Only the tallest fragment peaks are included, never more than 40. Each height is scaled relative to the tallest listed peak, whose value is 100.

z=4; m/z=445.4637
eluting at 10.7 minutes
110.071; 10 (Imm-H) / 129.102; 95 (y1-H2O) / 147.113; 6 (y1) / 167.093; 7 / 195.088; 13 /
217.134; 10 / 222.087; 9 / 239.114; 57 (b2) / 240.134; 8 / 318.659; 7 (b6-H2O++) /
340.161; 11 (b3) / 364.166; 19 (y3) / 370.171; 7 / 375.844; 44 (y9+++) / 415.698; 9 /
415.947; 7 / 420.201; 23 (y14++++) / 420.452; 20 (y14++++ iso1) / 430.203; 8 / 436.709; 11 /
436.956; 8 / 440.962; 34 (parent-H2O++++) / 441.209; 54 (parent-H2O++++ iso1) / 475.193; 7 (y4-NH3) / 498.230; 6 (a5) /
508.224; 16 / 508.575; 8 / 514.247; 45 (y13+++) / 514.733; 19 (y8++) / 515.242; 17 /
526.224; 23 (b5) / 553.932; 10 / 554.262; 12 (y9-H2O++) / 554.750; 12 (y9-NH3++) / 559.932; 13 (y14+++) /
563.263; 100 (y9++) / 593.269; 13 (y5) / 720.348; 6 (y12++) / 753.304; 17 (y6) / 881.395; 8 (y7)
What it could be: {"THTGEKPFKC(cam)TQC(cam)GK": "99%"}
PTMs: carbamidomethylation on C10 and carbamidomethylation on C13; Calculated monoisotopic mass: 1777.8240 Da; Error: +1.0 ppm; Measured neutral mass: 1777.826 Da; Order taken from the database: G4-E5, T11-Q12, C13-G14

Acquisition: Experimental condition: run type: standard. Fragmentation used: HCD. Sample: chemically synthesised peptides.